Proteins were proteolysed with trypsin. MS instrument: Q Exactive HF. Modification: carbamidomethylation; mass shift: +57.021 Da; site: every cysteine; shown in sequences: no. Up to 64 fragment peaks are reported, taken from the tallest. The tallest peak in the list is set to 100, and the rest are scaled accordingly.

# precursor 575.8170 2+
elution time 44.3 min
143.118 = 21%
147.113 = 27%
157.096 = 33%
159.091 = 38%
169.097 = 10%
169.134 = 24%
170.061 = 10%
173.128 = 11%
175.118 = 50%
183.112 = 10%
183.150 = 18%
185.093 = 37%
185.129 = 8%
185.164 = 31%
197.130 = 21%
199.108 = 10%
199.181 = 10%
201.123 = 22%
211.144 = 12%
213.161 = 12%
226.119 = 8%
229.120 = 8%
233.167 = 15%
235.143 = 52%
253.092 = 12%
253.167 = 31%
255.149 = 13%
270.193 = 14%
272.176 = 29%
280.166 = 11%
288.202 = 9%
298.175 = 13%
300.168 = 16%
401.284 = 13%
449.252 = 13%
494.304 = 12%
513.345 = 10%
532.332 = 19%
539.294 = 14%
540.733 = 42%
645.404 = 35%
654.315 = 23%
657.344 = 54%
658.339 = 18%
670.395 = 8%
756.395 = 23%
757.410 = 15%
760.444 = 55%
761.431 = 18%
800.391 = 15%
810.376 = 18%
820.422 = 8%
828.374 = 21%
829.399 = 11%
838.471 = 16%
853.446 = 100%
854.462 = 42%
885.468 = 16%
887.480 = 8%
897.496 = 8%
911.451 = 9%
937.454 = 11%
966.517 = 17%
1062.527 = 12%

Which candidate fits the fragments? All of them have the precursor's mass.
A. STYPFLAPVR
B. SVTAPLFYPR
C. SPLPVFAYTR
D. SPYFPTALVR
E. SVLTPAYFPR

C. Counting the matched b and y ions gives 1 for A, 2 for B, 7 for C, 2 for D and 2 for E.

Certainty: 0.98
Peak identities: 157.096 a2 | 175.118 y1 | 185.093 b2 | 280.166 b3-H2O | 298.175 b3 | 494.304 b5 | 657.344 y5 | 756.395 y6 | 853.446 y7 | 966.517 y8